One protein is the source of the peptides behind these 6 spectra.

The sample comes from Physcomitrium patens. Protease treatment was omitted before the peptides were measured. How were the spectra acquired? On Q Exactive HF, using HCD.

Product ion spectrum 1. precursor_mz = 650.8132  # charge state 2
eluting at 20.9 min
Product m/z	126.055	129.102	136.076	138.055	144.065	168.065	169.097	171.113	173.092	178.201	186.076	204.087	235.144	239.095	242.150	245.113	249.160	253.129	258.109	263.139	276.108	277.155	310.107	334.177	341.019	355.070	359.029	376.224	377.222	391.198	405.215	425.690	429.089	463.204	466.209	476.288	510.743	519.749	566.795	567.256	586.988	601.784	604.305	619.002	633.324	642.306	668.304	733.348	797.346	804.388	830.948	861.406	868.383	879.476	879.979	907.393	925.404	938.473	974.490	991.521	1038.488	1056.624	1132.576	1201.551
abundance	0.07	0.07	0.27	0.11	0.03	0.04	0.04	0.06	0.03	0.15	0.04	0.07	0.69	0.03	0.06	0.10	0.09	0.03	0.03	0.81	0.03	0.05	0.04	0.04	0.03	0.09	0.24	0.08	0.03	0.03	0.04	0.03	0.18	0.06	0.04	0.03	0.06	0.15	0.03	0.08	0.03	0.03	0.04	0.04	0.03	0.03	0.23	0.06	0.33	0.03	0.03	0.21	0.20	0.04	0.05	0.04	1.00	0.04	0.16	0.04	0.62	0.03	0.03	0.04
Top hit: VYLGAETTRSM[Oxidation]G, 99%
Explained peaks:
925.404,y9
263.139,b2
235.144,a2
1038.488,y10
797.346,y7
136.076,Y immonium
668.304,y6
861.406,y9-CH4SO
868.383,y8
974.490,b9-NH3
519.749,y10++
249.160,int. YL-CO
567.256,y5
376.224,b3
510.743,y10-H2O++
171.113,int. LG
733.348,y7-CH4SO
242.150,int. LGA
463.204,y9++
277.155,int. YL
466.209,y4
1201.551,y11
334.177,int. YLG
310.107,y3
405.215,int. YLGA
907.393,y9-H2O
604.305,y6-CH4SO
991.521,b9
804.388,y8-CH4SO
258.109,int. GAE
642.306,precursor-NH3++
633.324,b6
425.690,y8-H2O++

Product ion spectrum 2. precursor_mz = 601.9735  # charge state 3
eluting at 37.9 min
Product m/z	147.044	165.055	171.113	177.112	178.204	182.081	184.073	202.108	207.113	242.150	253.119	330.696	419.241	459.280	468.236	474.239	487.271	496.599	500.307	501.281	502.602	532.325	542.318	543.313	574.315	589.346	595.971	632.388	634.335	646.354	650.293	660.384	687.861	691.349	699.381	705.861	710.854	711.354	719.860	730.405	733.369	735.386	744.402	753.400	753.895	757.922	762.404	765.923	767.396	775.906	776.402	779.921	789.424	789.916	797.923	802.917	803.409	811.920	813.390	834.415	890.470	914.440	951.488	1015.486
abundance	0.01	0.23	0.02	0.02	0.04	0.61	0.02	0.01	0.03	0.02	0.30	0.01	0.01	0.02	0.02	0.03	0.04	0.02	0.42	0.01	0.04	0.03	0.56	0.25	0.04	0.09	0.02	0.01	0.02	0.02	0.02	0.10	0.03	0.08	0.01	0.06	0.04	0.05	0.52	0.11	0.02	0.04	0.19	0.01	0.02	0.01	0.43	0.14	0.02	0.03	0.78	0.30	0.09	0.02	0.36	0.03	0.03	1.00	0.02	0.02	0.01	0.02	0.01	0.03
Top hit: RVYLGAETTRSM[Oxidation]GLAY, 99%
Explained peaks:
811.920,b15++
776.402,b14++
182.081,y1
719.860,b13++
253.119,y2
660.384,b6
789.424,b7
589.346,b5
691.349,b12++
711.354,b13-H2O++ iso1
710.854,b13-H2O++
574.315,b10++
803.409,b15-NH3++
802.917,b15-H2O++
532.325,b4
1015.486,y9
767.396,b14-H2O++
813.390,y7
595.971,precursor-H2O+++
171.113,int. LG
914.440,y8
242.150,int. LGA
419.241,b3
890.470,b8
951.488,y9-CH4SO
632.388,a6
330.696,b6++

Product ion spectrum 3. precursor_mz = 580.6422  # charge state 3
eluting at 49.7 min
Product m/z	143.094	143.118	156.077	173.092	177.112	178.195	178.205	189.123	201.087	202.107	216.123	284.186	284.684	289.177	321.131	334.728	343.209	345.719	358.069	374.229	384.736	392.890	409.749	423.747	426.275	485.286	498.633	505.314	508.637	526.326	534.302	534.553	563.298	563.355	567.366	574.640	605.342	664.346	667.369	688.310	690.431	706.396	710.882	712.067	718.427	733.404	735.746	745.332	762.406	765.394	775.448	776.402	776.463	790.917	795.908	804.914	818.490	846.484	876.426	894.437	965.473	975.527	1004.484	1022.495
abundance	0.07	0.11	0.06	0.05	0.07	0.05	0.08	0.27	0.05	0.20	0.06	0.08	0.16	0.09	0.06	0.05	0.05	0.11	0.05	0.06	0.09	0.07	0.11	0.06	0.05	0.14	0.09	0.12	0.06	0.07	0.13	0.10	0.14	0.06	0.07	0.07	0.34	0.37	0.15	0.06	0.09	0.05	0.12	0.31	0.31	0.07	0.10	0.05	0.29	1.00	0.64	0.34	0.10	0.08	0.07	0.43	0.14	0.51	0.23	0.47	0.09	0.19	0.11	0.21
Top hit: SVRVYLGAETTRSMGL, 99%
Explained peaks:
765.394,y7
775.448,b7
846.484,b8
894.437,y8
804.914,b15++
664.346,y6
605.342,b5
776.402,b14++
718.427,b6
189.123,y2
876.426,y8-H2O
1022.495,y10
975.527,b9
667.369,b12++
563.298,y5
818.490,a8
710.882,b13++
1004.484,y10-H2O
690.431,a6
965.473,y9
795.908,b15-H2O++
574.640,precursor-H2O+++
423.747,b8++
201.087,int. AE
343.209,b3
173.092,int. AE-CO

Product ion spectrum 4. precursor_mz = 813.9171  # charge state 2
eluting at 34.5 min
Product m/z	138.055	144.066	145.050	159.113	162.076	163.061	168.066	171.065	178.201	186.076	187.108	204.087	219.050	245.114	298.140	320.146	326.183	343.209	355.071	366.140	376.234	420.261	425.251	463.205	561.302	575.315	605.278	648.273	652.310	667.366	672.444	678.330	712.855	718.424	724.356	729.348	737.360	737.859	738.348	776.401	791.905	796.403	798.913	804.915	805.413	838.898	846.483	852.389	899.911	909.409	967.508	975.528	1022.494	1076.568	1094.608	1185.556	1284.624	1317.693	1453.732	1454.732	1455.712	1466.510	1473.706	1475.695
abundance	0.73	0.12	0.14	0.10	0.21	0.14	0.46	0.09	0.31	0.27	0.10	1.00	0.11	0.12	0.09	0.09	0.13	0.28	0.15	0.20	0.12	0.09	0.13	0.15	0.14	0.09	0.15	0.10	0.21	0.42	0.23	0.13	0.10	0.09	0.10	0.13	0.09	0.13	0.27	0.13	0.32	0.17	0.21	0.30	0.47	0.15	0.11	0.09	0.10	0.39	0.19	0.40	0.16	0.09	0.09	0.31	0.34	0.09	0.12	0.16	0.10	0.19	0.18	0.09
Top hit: SVRVYLGAETTRSMG, 99%
Explained peaks:
805.413,precursor-H2O++ iso1
667.366,b12++
975.528,b9
909.409,y9
1284.624,y12
1185.556,y11
804.915,precursor-H2O++
343.209,b3
652.310,y6
1022.494,y10
326.183,b3-NH3
425.251,b4-NH3
776.401,b14++
846.483,b8
187.108,b2
159.113,a2
852.389,y8
718.424,b6
1076.568,b10

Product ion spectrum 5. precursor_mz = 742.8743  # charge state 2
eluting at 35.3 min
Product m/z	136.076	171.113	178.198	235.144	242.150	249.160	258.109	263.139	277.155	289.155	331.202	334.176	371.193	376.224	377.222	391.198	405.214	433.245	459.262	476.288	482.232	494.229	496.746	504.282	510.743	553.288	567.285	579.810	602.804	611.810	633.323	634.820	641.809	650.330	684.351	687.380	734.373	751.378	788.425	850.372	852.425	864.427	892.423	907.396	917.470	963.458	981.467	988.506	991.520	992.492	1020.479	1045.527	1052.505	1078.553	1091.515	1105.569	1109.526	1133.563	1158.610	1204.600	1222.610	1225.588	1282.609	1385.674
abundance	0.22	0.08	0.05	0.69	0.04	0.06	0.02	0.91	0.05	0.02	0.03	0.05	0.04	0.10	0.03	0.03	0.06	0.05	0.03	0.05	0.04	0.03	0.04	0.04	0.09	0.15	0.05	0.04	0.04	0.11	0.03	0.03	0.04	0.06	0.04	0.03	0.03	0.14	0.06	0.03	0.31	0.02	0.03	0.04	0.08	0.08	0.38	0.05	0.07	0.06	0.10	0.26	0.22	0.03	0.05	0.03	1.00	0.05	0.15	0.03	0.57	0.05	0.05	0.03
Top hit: VYLGAETTRSM[Oxidation]GLA, 99%
Explained peaks:
1109.526,y11
263.139,b2
235.144,a2
1222.610,y12
981.467,y9
852.425,y8
1045.527,y11-CH4SO
1052.505,y10
136.076,Y immonium
1158.610,y12-CH4SO
751.378,y7
611.810,y12++
376.224,b3
917.470,y9-CH4SO
963.458,y9-H2O
171.113,int. LG
991.520,b9
249.160,int. YL-CO
788.425,y8-CH4SO
405.214,int. YLGA
650.330,y6
476.288,a5
1282.609,b12
277.155,int. YL
1091.515,y11-H2O
988.506,y10-CH4SO
433.245,b4
334.176,int. YLG
1225.588,b11
242.150,y3-H2O
602.804,y12-H2O++
371.193,int. LGAE
641.809,b12++
504.282,b5
579.810,y12-CH4SO++
482.232,y9-H2O++
1385.674,y13
1204.600,y12-H2O
1078.553,b10
633.323,b6
687.380,y7-CH4SO
734.373,b7
494.229,y5
258.109,int. GAE

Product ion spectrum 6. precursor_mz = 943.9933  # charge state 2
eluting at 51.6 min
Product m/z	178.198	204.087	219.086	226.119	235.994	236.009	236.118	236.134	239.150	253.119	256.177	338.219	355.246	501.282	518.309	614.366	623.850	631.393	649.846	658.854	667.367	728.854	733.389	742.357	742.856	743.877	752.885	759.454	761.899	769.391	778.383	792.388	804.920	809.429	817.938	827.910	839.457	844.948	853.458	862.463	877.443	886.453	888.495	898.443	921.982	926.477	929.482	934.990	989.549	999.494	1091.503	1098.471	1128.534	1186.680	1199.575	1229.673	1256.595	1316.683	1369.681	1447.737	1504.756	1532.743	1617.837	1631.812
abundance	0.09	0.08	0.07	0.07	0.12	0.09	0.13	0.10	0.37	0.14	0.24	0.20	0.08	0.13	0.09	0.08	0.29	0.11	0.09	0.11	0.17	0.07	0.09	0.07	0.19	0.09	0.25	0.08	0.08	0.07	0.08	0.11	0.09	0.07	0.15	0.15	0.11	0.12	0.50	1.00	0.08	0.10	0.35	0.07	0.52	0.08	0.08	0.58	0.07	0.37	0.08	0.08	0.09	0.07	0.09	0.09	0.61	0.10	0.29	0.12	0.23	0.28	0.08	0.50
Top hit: VRVYLGAETTRSMGLAY, 99%
Explained peaks:
1256.595,y12
934.990,precursor-H2O++
1631.812,y15
853.458,b16++
239.150,b2-NH3
999.494,y9
888.495,b8
1369.681,y13
623.850,b11++
1532.743,y14
752.885,b14-NH3++
256.177,b2
1504.756,b14-NH3
338.219,b3-NH3
667.367,b12++
817.938,b15++
253.119,y2
501.282,b4-NH3
844.948,b16-NH3++
1447.737,b13-NH3
658.854,b12-NH3++
631.393,b5
1229.673,b11-NH3
518.309,b4
1128.534,y10
1199.575,y11
614.366,b5-NH3
355.246,b3
759.454,b7
1617.837,b15-NH3
898.443,y8
809.429,b15-NH3++
989.549,b9

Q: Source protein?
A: Photosystem I iron-sulfur center (psaC, Q6YXQ2).

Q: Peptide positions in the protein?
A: SVRVYLGAETTRSMG (64-78), SVRVYLGAETTRSMGL (64-79), VRVYLGAETTRSMGLAY (65-81), RVYLGAETTRSMGLAY (66-81), VYLGAETTRSMG (67-78), VYLGAETTRSMGLA (67-80).

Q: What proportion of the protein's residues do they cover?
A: 22% coverage, from 18 of 81 residues.